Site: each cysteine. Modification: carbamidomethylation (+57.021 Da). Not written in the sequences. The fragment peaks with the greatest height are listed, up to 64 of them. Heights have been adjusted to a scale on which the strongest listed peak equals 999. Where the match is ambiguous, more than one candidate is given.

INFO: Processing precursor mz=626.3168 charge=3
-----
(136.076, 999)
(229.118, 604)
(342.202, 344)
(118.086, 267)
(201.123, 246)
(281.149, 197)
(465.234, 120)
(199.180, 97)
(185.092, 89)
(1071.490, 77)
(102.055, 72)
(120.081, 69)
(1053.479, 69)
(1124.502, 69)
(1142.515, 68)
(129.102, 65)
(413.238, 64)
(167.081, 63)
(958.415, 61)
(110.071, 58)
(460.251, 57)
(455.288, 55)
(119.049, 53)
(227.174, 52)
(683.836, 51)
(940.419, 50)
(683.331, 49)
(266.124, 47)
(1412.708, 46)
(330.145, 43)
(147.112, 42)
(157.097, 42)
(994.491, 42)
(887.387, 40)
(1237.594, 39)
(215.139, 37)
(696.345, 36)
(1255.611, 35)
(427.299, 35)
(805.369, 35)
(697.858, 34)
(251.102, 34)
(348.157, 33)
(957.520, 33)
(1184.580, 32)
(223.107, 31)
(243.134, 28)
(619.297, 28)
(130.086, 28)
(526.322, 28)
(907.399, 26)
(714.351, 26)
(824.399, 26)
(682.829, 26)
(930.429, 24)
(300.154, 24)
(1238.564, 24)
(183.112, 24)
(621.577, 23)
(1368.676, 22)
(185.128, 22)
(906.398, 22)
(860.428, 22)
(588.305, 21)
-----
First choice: VEIIANDQGNRTTPSYV
Assignment confidence: leaning
Other candidates: VEILANDQGNRTTPSYV [doubtful]
The I/L forms fit the peaks equally well.
Annotation (first sequence):
* 118.086 = y1 +V
* 281.149 = y2 +Y
* 465.234 = y4 +PS
* 994.491 = y9
* 619.297 = y11²⁺ +DQ
* 229.118 = b2 +VE
* 342.202 = b3 +I
* 455.288 = b4 +I
* 526.322 = b5 +A
* 1412.708 = b13
* 697.858 = b13-H2O²⁺
* 201.123 = a2
* 157.097 = internal PS-CO
* 167.081 = internal PS-H2O
* 185.092 = internal PS
* 185.128 = internal IA
* 199.180 = internal II-CO
* 215.139 = internal EI-CO
* 223.107 = internal SY-CO
* 227.174 = internal II
* 243.134 = internal EI
* 251.102 = internal SY
* 300.154 = internal TTP
* 330.145 = internal PSY-H2O
* 348.157 = internal PSY
* 102.055 = E immonium
* 136.076 = Y immonium

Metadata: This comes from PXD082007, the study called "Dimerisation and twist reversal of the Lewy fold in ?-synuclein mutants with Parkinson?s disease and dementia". organism=Homo sapiens. Sample details: material: brain; extract: sarkosyl-insoluble fraction; method: label-free LC-MS/MS, Q Exactive Plus. Proteins were proteolysed with trypsin. Fragmented by HCD.